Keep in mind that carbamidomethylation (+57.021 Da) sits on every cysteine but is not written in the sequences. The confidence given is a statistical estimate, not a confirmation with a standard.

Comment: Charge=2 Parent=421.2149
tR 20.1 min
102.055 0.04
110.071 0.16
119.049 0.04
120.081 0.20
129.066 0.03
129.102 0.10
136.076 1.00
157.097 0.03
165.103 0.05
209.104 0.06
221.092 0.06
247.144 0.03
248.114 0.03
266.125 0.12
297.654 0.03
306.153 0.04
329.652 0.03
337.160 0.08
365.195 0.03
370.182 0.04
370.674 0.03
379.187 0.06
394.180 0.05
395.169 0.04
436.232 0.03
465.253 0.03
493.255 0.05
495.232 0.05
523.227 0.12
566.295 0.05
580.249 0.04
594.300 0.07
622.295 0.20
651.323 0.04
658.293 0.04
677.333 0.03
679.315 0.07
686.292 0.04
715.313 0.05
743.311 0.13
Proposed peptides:
1. FQTNFGK (very likely, 90%)
Modifications: none
Theoretical neutral mass: 840.4130 Da
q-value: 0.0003
Measured neutral mass: 840.415 Da
Fragment assignments: 120.081 -> imm(F) | 129.102 -> y1-H2O | 465.253 -> y4 | 566.295 -> y5 | 677.333 -> y6-NH3

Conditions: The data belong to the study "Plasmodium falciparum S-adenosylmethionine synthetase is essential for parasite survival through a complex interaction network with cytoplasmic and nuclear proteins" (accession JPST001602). Conditions of this sample: organism: Plasmodium falciparum; strain: NF54; extract: streptavidin pull-down of biotinylated proteins; method: nanoLC-MS/MS Orbitrap Exploris 480 DDA positive mode. Proteins were subjected to digestion with trypsin. The method of fragmentation was HCD.